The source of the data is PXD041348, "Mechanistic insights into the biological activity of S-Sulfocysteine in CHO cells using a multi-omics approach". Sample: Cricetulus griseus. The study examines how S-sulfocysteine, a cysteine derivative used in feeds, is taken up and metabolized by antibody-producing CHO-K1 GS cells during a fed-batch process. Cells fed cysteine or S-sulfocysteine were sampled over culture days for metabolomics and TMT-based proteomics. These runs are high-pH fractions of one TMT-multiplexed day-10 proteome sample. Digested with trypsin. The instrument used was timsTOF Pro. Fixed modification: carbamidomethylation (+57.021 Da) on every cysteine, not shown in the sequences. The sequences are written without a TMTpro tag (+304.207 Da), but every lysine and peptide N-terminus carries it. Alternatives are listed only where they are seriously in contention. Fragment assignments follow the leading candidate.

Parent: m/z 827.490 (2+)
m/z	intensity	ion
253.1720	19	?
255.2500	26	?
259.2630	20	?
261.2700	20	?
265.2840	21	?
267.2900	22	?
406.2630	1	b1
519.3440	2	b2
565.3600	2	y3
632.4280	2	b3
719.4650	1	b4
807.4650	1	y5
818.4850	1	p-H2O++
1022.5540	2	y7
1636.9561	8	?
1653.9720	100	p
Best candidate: TLLSQNQGGK
Match confidence: high
Close rivals: none close
Elemental formula: C59[13C]14H126N16[15N]4O22
Calculated monoisotopic mass: 1652.9707 Da
Intensity explained: 45%
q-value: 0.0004
Precursor neutral mass: 1652.965 Da
Order not shown by the fragments: N6-Q7, G8-K10